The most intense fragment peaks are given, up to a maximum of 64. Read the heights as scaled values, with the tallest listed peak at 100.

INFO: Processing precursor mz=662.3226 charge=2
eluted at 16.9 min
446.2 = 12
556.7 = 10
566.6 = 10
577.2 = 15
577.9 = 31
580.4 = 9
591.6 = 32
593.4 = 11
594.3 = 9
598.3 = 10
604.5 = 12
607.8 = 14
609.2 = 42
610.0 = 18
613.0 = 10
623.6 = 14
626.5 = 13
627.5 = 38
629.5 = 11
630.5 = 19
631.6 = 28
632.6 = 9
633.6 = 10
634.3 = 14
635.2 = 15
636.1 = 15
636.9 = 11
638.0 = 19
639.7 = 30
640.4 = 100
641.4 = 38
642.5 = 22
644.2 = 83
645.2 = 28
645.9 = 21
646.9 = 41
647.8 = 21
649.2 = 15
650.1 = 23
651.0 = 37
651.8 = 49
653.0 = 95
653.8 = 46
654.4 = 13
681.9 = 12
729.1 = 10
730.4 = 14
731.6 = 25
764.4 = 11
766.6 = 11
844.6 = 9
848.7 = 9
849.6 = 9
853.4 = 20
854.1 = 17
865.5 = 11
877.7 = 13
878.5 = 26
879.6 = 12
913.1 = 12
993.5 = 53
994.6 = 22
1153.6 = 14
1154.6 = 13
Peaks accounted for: 644.2 = y(6), 731.6 = y(7), 878.5 = y(8), 993.5 = y(9), 1153.6 = y(10), 446.2 = b(3), 593.4 = b(4), 865.5 = b(7), 653.0 = precursor-H2O^2+, 645.2 = y(6) isotope, 879.6 = y(8) isotope, 994.6 = y(9) isotope, 1154.6 = y(10) isotope
Sequences that fit:
1. (+57.02)-IC(+57.02)DFSNASKPK | more likely than not, 80%
2. something else | less likely, 20%
Neutral mass: 1322.631 Da

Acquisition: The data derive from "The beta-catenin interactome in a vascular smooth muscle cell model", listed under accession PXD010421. The biological source of the sample is Rattus norvegicus. Sample details: strain: A10 (ATCC CRL-1476); material: aortic vascular smooth muscle cells; medium: high glucose DMEM with 10% fetal bovine serum; treatment: anti-beta-catenin antibody pull-down; extract: immunoprecipitate eluate. The peptides result from digestion with trypsin. Instrument used: LTQ Orbitrap Elite. Fragmentation used: CID. Fragment tolerance: 0.5 m/z.